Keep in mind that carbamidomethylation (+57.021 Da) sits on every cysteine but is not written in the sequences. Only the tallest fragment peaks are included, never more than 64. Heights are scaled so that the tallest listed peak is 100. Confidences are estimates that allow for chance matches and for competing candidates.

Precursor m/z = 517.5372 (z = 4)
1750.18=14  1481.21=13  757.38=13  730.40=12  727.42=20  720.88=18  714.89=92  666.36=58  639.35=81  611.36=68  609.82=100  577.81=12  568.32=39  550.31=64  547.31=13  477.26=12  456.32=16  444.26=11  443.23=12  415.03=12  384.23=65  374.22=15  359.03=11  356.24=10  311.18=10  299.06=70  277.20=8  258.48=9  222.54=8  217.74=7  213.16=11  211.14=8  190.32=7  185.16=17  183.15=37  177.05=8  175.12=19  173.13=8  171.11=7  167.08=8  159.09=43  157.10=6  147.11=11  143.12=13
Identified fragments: y1 +R = 175.12, y4 +PTA = 444.26, y6^2 +RF = 374.22, y10^2 = 609.82, y11^2 +L = 666.36, y12^2 +P = 714.89, b4 = 384.23, b6 +PS = 568.32, b7 +A = 639.35, y6-NH3 = 730.40, b6-H2O = 550.31, b7-H2O^2 = 311.18, a4 = 356.24, a7 = 611.36, internal-VA-CO = 143.12, internal-GV = 157.10, internal-VA = 171.11, internal-PL-CO = 183.15, internal-PL = 211.14, immonium W = 159.09
Proposed peptides:
1. RGVAPSAPLGLWDRFPTAR (90%)
Formula: C94H147N29O24; Mass error: +1.1 ppm; Share of listed intensity explained: 69%; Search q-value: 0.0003; Source protein: (wild Malaysian banana) hypothetical protein (GSMUA_319600.1, A0A804KX18); Position in protein: 82-100; Stretches of unproven order: R1-A4, P5-S6, G10-D13, R14-F15, P16-A18

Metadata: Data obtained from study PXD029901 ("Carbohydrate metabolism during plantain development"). Sample species: Musa AAB Group. Sample conditions: material: fruit pulp; extract: phenol extraction, ammonium acetate precipitation, tryptic digest. Protein cleavage by trypsin. The instrument in this experiment was Q Exactive.